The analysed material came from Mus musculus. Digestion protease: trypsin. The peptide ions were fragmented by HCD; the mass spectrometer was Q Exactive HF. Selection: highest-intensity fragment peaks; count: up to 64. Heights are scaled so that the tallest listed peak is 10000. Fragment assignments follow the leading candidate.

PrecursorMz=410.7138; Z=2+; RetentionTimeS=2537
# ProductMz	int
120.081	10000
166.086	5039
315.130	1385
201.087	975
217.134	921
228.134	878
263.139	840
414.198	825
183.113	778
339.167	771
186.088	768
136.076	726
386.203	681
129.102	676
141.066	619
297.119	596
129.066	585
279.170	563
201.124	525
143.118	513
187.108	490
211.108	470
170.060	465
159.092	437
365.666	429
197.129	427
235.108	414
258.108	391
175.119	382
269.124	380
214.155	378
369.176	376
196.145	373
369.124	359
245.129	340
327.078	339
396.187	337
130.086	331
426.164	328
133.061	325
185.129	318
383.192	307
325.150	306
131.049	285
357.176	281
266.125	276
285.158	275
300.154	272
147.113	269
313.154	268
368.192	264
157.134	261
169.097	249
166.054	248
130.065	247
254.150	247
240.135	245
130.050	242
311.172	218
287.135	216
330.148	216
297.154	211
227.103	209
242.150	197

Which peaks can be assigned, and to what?
166.086 -> y1, 279.170 -> y2, 186.088 -> b3, 315.130 -> b4, 414.198 -> b5, 297.119 -> b4-H2O, 396.187 -> b5-H2O, 287.135 -> a4, 386.203 -> a5, 129.066 -> int(GA), 201.087 -> int(AE), 214.155 -> int(QI-CO), 228.134 -> int(VQ), 242.150 -> int(QI), 258.108 -> int(GAE), 300.154 -> int(AEV), 339.167 -> int(EVQ-H2O), 357.176 -> int(EVQ), 120.081 -> imm(F)

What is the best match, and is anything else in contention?
- GGAEVQIF: 95%

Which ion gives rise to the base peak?
Ion imm(F) is the peak at m/z 120.081: the immonium ion of phenylalanine.

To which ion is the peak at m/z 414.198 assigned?
At m/z 414.198: b5, corresponding to the first 5 residues (GGAEV), charge 1+.

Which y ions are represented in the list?
y1 and y2.

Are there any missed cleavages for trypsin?
Missed cleavages: none.